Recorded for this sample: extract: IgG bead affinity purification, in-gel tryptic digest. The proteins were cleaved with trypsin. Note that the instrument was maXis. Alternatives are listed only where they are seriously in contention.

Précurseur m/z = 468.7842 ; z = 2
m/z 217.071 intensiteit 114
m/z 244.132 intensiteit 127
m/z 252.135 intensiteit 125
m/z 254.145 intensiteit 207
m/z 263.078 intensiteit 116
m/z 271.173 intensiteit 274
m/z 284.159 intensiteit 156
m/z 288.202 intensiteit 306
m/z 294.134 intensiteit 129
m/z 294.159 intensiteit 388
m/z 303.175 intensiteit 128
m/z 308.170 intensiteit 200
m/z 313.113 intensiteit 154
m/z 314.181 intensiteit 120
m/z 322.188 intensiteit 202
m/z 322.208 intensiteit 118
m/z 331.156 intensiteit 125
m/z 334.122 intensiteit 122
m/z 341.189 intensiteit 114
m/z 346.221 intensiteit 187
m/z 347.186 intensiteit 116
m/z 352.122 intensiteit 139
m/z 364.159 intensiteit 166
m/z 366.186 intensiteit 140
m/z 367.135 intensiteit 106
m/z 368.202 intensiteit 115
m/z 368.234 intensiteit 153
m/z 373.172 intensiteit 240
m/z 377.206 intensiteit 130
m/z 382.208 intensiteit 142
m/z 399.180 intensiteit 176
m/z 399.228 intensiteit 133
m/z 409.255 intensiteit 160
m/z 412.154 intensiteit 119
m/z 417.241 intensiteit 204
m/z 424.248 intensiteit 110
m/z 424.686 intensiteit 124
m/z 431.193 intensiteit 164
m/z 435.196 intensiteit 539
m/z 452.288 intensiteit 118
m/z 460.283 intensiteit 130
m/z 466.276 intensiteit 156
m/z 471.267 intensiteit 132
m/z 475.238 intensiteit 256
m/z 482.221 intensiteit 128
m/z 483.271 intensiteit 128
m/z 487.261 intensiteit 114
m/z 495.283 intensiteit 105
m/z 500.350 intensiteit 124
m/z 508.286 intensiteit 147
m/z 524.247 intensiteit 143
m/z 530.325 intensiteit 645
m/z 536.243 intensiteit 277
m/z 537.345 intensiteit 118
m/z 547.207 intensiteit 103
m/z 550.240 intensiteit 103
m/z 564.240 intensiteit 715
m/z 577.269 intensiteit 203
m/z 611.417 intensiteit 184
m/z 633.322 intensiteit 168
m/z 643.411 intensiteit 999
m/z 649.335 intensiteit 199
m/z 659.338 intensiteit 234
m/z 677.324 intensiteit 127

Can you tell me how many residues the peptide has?
Length: 8 residues.

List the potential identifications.
VGHIIEIR
Confidence: good

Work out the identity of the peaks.
y2 = 288.202 | y3 = 417.241 | y4 = 530.325 | y5 = 643.411 | y5 2+ = 322.208 | b3 = 294.159 | y2-NH3 = 271.173 | y3-H2O = 399.228 | internal GHI = 308.170

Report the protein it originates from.
protein-synthesizing GTPase (At2g18720, A0A384LFM7), residues 286 to 293; number of other genes with the same peptide: 4.

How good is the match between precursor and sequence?
That is an error of -1.5 ppm, since the calculated m/z is 468.7849.